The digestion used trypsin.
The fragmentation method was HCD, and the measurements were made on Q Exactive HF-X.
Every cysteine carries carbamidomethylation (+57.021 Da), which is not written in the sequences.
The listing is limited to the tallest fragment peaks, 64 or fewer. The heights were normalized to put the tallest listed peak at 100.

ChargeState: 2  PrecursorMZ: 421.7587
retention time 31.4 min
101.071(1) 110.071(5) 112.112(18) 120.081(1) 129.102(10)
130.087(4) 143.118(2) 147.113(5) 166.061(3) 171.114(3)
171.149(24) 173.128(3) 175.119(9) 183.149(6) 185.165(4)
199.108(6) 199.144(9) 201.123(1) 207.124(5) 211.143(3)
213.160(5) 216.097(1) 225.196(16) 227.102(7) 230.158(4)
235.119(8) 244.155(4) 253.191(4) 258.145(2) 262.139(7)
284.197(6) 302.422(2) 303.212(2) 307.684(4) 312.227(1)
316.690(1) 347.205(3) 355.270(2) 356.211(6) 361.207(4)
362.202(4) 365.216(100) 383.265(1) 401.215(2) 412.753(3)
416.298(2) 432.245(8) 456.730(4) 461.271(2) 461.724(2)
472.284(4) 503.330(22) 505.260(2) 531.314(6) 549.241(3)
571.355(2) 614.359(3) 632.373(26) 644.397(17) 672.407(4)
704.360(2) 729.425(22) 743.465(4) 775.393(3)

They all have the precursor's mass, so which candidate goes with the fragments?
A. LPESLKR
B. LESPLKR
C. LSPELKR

A

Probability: 0.95
Ions assigned: {"173.128": "SL-CO internal", "175.119": "y1", "183.149": "a2", "199.108": "PE-CO internal", "201.123": "SL internal", "211.143": "b2", "227.102": "PE internal", "303.212": "y2", "307.684": "y5-H2O 2+", "316.690": "y5 2+", "356.211": "y6-H2O 2+", "365.216": "y6 2+", "412.753": "p-H2O 2+", "416.298": "y3", "503.330": "y4", "614.359": "y5-H2O", "632.373": "y5", "729.425": "y6"}